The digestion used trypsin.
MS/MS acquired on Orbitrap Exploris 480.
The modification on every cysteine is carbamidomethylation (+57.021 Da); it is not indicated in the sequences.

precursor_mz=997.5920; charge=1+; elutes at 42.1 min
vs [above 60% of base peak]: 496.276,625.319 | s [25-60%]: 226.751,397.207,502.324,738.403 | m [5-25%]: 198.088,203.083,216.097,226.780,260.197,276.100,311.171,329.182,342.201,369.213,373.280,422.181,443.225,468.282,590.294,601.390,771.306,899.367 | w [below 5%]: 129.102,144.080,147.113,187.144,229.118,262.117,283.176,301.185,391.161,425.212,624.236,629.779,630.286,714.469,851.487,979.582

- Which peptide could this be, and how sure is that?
  [-17.0265]-QTALVELLK - 99%

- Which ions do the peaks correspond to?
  [(129.102, "y1-H2O"), (147.113, "y1"), (229.118, "internal VE"), (260.197, "y2"), (342.201, "internal LVE"), (369.213, "a4"), (373.280, "y3"), (397.207, "b4"), (468.282, "a5"), (496.276, "b5"), (502.324, "y4"), (601.390, "y5"), (625.319, "b6"), (714.469, "y6"), (738.403, "b7"), (851.487, "b8"), (979.582, "p-H2O")]

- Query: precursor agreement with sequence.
  theoretical_mz=997.5928; error=-0.8 ppm.